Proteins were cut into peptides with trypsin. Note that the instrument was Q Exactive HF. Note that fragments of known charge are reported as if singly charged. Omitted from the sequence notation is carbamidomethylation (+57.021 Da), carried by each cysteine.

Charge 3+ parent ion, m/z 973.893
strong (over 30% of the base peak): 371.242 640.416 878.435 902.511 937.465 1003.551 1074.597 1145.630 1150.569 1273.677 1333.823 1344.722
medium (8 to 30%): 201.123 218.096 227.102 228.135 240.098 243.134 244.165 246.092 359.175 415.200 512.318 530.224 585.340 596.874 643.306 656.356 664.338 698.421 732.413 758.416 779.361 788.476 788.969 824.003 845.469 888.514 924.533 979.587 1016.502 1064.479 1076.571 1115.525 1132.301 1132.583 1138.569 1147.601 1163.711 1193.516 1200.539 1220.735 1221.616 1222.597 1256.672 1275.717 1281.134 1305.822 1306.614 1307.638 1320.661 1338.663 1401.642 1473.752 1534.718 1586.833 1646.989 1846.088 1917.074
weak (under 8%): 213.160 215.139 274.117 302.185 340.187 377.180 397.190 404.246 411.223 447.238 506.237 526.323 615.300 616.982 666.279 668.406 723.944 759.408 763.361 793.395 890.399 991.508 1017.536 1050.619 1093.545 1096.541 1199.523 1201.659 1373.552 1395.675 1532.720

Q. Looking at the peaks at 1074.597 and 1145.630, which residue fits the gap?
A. The two peaks differ by 71.033; this matches alanine (A), residue mass 71.037.

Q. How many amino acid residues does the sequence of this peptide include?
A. Peptide length = 27 residues.

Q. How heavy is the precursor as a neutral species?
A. Mass (neutral) 2918.657 Da, computed as (m/z − 1.00728) × 3.

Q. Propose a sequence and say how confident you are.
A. REILKPEIAIGLLEAQAATGFIVDPVR
Match probability: 0.99

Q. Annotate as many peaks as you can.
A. y(3) 371.242 | y(5) 585.340 | y(6) 698.421 | y(8) 902.511 | y(9) 1003.551 | y(10) 1074.597 | y(11) 1145.630 | y(12) 1273.677 | y(13) 1344.722 | y(14) 1473.752 | y(15) 1586.833 | b(4) 512.318 | b(5) 640.416 | b(8) 979.587 | b(9) 1050.619 | b(10) 1163.711 | b(11) 1220.735 | b(12) 1333.823 | b(13) 2+ 723.944 | b(14) 2+ 788.476 | b(15) 1646.989 | b(15) 2+ 824.003 | b(17) 1846.088 | y(12)-NH3 1256.672 | a(12) 1305.822 | internal IV 213.160 | internal EI-CO 215.139 | internal PE 227.102 | internal EI 243.134 | internal PEI 340.187 | internal ATGF 377.180 | internal PEIA 411.223

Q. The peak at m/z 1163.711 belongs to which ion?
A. Peak m/z 1163.711 -> b(10): the first 10 residues (REILKPEIAI), charge 1+.

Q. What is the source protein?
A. Plectin isoform X1 (plecb, A0A8M9PDC8), residues 5092 to 5118.

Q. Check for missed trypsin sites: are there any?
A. After R1; 1 in total.